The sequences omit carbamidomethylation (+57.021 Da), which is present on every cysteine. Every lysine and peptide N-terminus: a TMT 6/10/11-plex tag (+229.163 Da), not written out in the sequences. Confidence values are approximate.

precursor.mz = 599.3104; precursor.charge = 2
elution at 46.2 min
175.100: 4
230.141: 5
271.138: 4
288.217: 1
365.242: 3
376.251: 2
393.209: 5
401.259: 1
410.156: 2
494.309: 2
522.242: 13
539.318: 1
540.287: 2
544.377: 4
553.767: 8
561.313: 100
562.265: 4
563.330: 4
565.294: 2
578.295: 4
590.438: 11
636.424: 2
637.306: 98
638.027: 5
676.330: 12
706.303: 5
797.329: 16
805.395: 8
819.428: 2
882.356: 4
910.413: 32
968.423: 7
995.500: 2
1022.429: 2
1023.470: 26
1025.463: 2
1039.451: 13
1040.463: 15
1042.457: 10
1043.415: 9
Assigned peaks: 365.242 = a1 | 561.313 = y4 | 637.306 = b3 | 676.330 = y5 | 797.329 = b4 | 805.395 = y6 | 910.413 = b5 | 995.500 = a6 | 1023.470 = b6
ID: YEDCLIR (confidence 0.99)
Mods: only the fixed ones | Monoisotopic mass: 1196.6062 Da | Mass error: -0.0 ppm | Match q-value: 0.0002 | From protein: Symplekin (SYMPK, Q92797) | Position in protein: 642-648 | Order not fixed by the main ion series: none

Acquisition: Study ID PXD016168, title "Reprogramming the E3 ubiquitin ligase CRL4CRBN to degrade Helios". The sample was sourced from Homo sapiens. The sample: run type: fraction series; strain: Jurkat; material: cells; health: T-cell acute lymphoblastic leukemia cell line; time: 4 hours; tmt channels: vehicle (DMSO) x3, ALV1 1 µM, ALV2 1 µM; fraction: 1. Proteolysis was carried out with trypsin. Run on Orbitrap Fusion Lumos, fragmented with CID.